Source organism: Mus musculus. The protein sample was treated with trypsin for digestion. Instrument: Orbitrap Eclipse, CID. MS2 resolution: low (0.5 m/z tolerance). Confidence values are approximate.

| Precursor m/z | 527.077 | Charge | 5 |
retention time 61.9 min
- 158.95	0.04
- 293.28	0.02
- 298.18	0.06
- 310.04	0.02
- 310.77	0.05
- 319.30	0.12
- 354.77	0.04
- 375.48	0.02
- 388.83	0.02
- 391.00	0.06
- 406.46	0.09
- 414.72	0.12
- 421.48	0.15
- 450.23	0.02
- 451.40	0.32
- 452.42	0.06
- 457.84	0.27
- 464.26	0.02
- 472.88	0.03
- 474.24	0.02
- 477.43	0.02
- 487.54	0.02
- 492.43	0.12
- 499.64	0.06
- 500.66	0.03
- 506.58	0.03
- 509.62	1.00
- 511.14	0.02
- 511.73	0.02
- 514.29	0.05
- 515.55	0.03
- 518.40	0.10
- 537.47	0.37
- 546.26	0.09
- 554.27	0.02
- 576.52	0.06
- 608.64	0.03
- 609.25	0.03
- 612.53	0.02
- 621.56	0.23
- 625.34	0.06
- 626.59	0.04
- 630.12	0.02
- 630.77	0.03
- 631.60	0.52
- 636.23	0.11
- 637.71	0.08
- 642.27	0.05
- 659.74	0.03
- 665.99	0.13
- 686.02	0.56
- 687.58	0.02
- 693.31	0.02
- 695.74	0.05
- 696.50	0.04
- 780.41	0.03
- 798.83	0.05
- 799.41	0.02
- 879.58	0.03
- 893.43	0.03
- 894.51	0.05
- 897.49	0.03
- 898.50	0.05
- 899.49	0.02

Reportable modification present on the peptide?
Yes; a TMTpro tag on the N-terminus and a TMTpro tag on K18.

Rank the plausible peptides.
(+304.21)-RGEEPAEPAEPEPTEAWK(+304.21) - secure, 99%

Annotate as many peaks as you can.
y1 at 451.40, y2 at 637.71, y2(2+) at 319.30, y8(2+) at 631.60, b2 at 518.40, b7(2+) at 537.47, b9(2+) at 621.56, b10(2+) at 686.02, y1 isotope at 452.42

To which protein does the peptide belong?
Protein 4.1 (Epb41, P48193), residues 592 to 609.